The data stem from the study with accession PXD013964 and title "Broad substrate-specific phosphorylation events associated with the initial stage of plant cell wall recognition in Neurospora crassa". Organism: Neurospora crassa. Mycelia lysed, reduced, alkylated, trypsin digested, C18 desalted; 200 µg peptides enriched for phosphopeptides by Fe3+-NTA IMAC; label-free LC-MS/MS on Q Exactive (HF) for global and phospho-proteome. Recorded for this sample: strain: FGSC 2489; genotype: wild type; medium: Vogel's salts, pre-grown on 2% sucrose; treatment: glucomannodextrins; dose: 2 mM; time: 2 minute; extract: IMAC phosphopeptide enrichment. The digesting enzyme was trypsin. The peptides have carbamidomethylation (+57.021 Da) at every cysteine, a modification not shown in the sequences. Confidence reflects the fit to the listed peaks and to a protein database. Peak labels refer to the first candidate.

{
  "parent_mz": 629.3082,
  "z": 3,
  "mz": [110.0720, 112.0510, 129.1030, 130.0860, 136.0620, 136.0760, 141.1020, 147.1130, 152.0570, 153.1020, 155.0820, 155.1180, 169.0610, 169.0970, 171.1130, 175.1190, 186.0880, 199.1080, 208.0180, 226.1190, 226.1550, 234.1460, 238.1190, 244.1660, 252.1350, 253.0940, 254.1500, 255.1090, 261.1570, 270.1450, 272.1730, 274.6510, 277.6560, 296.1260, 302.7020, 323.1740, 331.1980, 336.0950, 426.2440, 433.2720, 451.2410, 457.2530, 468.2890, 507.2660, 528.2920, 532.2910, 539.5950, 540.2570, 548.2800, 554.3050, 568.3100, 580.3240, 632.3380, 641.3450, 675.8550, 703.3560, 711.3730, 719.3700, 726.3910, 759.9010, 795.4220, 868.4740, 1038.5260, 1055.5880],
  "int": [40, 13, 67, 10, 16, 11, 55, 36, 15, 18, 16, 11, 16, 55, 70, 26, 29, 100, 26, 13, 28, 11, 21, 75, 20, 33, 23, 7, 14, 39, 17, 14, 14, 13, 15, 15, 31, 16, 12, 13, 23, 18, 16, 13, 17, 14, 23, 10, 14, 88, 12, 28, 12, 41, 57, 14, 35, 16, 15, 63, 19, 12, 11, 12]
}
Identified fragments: 199.1080 -> b(2) | 244.1660 -> y(2) | 171.1130 -> a(2) | 129.1030 -> y(1)-H2O | 759.9010 -> y(15)-H3PO4^2 | 675.8550 -> y(13)-H3PO4^2 | 641.3450 -> y(12)^2 | 270.1450 -> b(3) | 147.1130 -> y(1) | 711.3730 -> y(14)-H3PO4^2 | 331.1980 -> y(3) | 226.1550 -> y(2)-H2O | 539.5950 -> y(15)^3 | 252.1350 -> b(3)-H2O | 795.4220 -> y(16)-H3PO4^2 | 528.2920 -> y(10)^2 | 336.0950 -> int. PAS[Phospho] | 632.3380 -> y(12)-H2O^2 | 1055.5880 -> y(10) | 130.0860 -> y(1)-NH3
Leading candidate: TPAPAS[Phospho]PEASRIPAESPK (near certain)
Bonds covered: 7 of 17
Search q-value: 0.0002
Protein's organism: Neurospora crassa